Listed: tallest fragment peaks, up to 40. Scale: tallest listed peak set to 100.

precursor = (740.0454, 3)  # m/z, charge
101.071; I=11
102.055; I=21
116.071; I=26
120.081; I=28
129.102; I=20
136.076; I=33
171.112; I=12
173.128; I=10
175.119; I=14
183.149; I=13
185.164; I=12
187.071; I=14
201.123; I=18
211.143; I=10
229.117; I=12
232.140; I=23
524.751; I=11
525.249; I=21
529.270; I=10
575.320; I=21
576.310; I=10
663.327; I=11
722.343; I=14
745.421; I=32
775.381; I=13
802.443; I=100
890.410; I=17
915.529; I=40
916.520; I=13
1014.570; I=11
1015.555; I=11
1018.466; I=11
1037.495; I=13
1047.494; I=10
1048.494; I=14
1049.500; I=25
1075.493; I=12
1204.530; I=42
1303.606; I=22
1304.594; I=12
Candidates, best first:
1) YPLC(cam)QLDQGEVIGGISDVVR 98%
Modified residues: carbamidomethylation on C4; Elemental formula: C96H156N26O32S; Calculated monoisotopic mass: 2217.1100 Da; Mass error: +2.0 ppm; Cleavages seen: 10 of 19; Protein match: DNA binding protein (pRL120715, Q1M3A2); Order not shown by the fragments: Y1-L6, G14-I15, S16-V19
Annotation:
- Imm-Q, 101.071
- Imm-E, 102.055
- Imm-Y, 136.076
- int(IG), 171.112
- int(IS-CO), 173.128
- y1, 175.119
- int(PL-CO), 183.149
- int(GE), 187.071
- int(IS), 201.123
- int(PL), 211.143
- int(LD), 229.117
- y5, 575.320
- y7, 745.421
- b6, 775.381
- y8, 802.443
- b7, 890.410
- y9, 915.529
- b8, 1018.466
- a9, 1047.494
- b9, 1075.493
- b10, 1204.530
- b11, 1303.606

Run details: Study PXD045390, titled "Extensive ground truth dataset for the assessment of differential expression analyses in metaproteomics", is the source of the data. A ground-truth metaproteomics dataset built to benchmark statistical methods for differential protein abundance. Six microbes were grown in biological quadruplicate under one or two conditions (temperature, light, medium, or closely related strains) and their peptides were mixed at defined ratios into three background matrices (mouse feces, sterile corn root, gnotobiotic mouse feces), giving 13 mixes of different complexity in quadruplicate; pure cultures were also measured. Protease used: trypsin. The instrument in this experiment was Orbitrap Exploris 480; ions were fragmented by HCD.